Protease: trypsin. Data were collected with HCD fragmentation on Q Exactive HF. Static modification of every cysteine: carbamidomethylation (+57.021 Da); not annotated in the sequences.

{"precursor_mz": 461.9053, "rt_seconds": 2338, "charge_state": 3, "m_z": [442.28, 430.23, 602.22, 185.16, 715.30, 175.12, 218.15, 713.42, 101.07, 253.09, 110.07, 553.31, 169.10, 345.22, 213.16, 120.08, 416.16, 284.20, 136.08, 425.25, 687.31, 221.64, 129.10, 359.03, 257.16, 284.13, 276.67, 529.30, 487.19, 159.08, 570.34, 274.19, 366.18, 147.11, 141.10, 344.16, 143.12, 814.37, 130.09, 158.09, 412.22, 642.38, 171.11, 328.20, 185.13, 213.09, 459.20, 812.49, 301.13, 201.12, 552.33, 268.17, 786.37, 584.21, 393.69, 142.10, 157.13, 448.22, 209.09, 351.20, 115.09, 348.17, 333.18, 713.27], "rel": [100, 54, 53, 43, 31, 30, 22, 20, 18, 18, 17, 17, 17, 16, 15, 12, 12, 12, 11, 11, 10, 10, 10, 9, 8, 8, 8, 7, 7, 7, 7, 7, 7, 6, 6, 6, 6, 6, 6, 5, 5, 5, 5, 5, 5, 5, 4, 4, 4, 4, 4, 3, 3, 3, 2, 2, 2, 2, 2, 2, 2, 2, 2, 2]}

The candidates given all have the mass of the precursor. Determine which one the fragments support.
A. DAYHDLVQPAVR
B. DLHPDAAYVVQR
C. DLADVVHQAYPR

DAYHDLVQPAVR, choice A. Tally of matched b and y ions: 10 for A, 2 for B and 1 for C.

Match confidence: secure, 99%
Ion assignments: immonium Q = 101.07; immonium H = 110.07; immonium Y = 136.08; int. PA-CO = 141.10; int. AV-CO = 143.12; y1-NH3 = 158.09; a2 = 159.08; int. PA = 169.10; int. AV = 171.11; y1 = 175.12; int. LV-CO = 185.16; int. LV = 213.16; y4(2+) = 221.64; int. HD = 253.09; y2-NH3 = 257.16; int. PAV = 268.17; y2 = 274.19; int. YH = 301.13; y3-NH3 = 328.20; y3 = 345.22; int. HDL = 366.18; int. YHD = 416.16; y4-NH3 = 425.25; y4 = 442.28; a4 = 459.20; b4 = 487.19; y5-NH3 = 553.31; y5 = 570.34; b5-H2O = 584.21; b5 = 602.22; a6 = 687.31; b6 = 715.30; a7 = 786.37; b7 = 814.37